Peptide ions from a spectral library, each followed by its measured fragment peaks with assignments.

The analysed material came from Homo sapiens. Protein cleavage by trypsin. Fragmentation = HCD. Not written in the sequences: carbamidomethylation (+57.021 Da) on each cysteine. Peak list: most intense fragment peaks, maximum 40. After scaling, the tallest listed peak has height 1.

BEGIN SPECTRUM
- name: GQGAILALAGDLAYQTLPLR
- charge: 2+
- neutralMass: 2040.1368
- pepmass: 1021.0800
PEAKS
1614.9236;0.26 "y15"
1501.8354;0.41 "y14"
1430.8047;0.48 "y13"
1317.7178;0.87 "y12"
1246.6802;0.92 "y11"
1074.6337;0.64 "y9"
961.5510;0.29 "y8"
890.5081;0.28 "y7"
594.3300;0.19 "b7-17"
498.3389;0.18 "y4"
495.2932;0.23
453.2461;0.28
427.2287;0.21 "b5"
426.2726;0.22
410.2003;0.24 "b5-17"
385.2560;0.62 "y3"
382.2082;0.51
353.1805;0.21
325.1871;0.25
314.1462;0.33 "b4"
313.1863;0.21 "int ALAG"
299.1704;0.21
297.1197;0.22 "b4-17"
257.1238;0.18 "int QGA"
243.1089;0.32 "b3"
242.1499;0.41 "int GAI"
212.1035;0.18
211.1444;0.20 "int LP"
197.1283;0.19
186.0874;0.28 "b2"
185.1286;0.21 "int AI"
183.1495;0.23 "int LP-28"
175.1196;0.53 "y1"
157.1338;0.21 "int AI-28"
147.1126;0.19
136.0759;0.82 "Y immonium"
129.1025;0.66
120.0811;1.00
110.0717;0.30
101.0714;0.26 "Q immonium"
END SPECTRUM
Reliability: 99%

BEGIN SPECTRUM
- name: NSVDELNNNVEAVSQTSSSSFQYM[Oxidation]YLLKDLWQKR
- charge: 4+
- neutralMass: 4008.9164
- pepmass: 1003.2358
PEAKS
1306.6542;0.86 "y21(2+)"
1299.5903;0.30 "b12"
1274.6477;0.39 "y21-64(2+)"
1263.1404;0.29 "y20(2+)"
1254.6165;0.28 "y20-17(2+)"
1200.5778;0.35
1199.5892;1.00
1199.1033;0.98 "y19(2+)"
1167.1010;0.34 "y19-64(2+)"
1148.5742;0.90 "y18(2+)"
1116.5809;0.31 "y18-64(2+)"
1105.5604;0.76 "y17(2+) 13C"
1105.0605;0.52 "y17(2+)"
1099.4998;0.28 "b10"
1086.6456;0.24 "y8"
1073.0599;0.24 "y17-64(2+)"
1061.5414;0.42 "y16(2+)"
1018.0252;0.34 "y15(2+)"
1000.4290;0.33 "b9"
975.0148;0.22
974.5261;0.26
973.5611;0.25 "y7"
845.4615;0.34 "y6"
730.4352;0.46 "y5"
658.3057;0.29 "b6"
614.7739;0.23
550.2542;0.37
545.2209;0.29 "b5"
416.1743;0.25 "b4"
317.1449;0.29 "int SQT"
301.1506;0.74 "b3"
284.1220;0.23 "b3-17"
283.1402;0.48 "b3-18"
245.0759;0.23 "int DE"
229.0931;0.25 "int NN"
216.0977;0.53 "int SQ"
202.0818;0.69 "b2"
175.1188;0.59 "y1"
174.0871;0.32 "a2"
138.0548;0.32
END SPECTRUM
Reliability: 99%